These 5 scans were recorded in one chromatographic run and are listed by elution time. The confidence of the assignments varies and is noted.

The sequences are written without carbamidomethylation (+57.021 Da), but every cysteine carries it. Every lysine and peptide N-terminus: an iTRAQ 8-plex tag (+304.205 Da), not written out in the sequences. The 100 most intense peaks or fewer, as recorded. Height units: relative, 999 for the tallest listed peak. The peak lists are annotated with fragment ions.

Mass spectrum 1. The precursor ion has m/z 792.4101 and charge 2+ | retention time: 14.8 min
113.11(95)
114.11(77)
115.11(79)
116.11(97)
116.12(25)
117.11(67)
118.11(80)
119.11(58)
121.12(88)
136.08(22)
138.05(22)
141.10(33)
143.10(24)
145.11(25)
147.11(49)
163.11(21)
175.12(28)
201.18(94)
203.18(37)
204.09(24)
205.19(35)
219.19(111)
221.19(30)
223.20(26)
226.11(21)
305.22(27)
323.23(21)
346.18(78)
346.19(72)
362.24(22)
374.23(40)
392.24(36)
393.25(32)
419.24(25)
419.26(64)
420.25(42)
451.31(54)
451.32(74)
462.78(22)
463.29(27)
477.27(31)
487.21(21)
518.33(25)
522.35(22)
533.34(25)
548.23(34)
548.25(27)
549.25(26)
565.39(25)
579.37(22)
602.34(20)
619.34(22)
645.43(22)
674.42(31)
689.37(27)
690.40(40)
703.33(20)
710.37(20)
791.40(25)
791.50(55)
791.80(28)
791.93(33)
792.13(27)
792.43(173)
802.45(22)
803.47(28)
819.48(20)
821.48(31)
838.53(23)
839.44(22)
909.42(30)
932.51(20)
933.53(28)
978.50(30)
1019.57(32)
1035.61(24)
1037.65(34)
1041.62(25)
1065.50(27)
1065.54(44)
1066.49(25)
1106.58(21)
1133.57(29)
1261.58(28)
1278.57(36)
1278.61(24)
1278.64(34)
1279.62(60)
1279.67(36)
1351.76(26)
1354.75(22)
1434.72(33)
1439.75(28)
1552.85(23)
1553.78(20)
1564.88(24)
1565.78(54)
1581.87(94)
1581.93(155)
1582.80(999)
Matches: no reliable match

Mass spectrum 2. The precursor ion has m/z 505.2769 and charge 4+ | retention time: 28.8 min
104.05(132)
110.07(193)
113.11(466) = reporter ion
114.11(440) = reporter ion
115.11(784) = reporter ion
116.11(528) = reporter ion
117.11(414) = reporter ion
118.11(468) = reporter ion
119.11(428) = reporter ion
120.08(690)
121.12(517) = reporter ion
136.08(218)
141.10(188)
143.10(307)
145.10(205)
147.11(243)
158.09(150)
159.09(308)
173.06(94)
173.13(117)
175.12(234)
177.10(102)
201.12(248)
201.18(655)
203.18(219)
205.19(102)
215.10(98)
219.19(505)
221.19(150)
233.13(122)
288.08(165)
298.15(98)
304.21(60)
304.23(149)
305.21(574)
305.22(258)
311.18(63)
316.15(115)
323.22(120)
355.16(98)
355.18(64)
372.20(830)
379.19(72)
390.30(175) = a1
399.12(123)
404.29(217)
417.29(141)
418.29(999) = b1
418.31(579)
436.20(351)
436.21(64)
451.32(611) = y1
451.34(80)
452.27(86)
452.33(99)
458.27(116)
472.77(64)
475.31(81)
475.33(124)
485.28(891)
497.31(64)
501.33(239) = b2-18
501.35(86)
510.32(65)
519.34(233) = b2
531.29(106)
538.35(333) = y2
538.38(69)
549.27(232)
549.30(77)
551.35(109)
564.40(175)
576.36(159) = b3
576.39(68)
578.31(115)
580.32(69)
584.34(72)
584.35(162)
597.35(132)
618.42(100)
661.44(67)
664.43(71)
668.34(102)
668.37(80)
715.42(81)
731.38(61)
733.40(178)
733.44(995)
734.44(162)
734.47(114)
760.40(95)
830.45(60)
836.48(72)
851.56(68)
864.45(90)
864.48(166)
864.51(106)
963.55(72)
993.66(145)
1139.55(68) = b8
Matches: {"LTGFEN(deam)GDIDLSK": "90%"}

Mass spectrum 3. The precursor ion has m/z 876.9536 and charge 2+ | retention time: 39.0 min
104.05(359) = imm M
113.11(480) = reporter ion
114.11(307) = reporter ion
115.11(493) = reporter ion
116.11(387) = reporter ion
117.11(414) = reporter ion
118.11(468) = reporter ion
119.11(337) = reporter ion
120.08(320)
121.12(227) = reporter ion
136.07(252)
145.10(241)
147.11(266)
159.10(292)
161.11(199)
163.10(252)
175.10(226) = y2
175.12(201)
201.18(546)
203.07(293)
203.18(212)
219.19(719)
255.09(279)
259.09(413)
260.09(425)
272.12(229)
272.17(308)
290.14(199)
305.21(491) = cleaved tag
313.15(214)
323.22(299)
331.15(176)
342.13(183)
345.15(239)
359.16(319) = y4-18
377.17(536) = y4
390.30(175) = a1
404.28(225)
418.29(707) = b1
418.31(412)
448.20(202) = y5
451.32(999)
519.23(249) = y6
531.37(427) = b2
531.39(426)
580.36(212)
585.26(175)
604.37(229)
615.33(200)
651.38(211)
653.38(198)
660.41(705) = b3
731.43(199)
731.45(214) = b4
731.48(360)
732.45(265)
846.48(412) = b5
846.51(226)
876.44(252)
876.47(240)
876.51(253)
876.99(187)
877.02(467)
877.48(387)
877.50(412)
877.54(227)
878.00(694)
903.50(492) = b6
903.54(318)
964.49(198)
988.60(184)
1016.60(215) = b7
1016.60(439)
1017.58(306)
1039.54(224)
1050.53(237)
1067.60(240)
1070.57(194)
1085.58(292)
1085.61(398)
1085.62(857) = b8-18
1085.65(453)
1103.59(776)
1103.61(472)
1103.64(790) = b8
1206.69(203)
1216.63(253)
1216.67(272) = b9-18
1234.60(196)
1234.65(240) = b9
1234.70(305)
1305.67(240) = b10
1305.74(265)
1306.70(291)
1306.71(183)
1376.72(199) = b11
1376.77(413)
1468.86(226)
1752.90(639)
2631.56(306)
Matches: {"LIEAN(deam)GLSMAASN(deam)GV": "99%"}

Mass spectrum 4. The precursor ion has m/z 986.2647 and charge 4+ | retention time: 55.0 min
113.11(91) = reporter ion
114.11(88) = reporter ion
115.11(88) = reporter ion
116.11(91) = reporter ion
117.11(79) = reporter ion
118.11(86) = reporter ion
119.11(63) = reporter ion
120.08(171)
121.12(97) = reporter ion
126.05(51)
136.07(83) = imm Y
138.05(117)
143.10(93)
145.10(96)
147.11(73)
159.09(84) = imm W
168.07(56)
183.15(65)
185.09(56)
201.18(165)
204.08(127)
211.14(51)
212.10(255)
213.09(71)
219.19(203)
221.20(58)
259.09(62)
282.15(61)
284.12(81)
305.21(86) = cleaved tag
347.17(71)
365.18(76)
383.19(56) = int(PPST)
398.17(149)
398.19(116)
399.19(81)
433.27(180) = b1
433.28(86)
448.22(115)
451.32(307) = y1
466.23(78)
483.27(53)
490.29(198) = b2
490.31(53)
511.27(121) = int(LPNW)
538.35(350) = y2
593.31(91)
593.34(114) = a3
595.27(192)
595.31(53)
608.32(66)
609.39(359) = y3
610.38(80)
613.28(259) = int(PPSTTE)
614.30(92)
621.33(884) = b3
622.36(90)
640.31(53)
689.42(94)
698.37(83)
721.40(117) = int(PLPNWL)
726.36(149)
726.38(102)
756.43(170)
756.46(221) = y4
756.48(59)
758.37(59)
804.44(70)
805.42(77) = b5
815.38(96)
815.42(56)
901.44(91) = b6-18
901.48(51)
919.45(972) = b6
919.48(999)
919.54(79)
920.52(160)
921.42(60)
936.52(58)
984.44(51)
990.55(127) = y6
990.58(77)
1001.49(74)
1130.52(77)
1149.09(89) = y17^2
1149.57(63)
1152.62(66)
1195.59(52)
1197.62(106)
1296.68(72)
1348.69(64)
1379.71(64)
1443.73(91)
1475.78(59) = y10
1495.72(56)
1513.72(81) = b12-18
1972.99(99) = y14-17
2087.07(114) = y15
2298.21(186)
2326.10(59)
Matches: {"QGMPSNPPSTTEIPLPNWLTQEDLAYFASK picked at isotope +1": "85%"}

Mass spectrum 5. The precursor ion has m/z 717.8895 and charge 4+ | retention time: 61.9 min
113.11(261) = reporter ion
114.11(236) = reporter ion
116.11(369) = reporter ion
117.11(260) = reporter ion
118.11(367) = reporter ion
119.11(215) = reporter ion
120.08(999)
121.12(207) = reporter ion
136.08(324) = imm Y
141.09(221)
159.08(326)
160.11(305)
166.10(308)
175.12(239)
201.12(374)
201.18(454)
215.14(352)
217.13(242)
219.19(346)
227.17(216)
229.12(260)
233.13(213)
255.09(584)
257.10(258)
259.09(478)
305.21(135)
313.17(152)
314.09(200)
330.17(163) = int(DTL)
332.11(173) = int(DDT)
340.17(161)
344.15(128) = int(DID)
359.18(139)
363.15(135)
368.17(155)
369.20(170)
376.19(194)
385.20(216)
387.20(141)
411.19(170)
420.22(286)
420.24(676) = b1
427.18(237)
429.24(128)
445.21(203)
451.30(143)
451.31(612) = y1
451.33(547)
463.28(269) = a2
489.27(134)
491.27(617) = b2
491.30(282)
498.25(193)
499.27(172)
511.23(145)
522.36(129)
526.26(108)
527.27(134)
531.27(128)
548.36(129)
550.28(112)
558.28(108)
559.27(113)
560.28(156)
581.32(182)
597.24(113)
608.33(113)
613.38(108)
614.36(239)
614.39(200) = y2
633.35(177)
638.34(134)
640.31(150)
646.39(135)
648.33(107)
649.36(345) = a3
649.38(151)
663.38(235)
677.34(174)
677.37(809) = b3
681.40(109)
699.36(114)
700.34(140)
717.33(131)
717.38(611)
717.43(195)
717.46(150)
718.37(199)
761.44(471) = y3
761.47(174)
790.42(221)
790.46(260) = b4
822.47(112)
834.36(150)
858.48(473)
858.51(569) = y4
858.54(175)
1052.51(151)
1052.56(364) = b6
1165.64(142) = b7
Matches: {"DAWIFDIDDTLLSTVPFYK picked at isotope +1": "99%"}

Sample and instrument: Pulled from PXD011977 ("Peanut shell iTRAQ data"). This sample is of Arachis hypogaea origin. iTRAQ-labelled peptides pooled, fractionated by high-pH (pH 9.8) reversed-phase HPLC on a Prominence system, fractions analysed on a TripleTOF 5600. Conditions of this sample: run type: fraction series; material: shell; extract: high-pH reversed-phase peptide fraction; itraq channels: mixed treatment conditions. Protease: trypsin. Source instrument: TripleTOF 5600.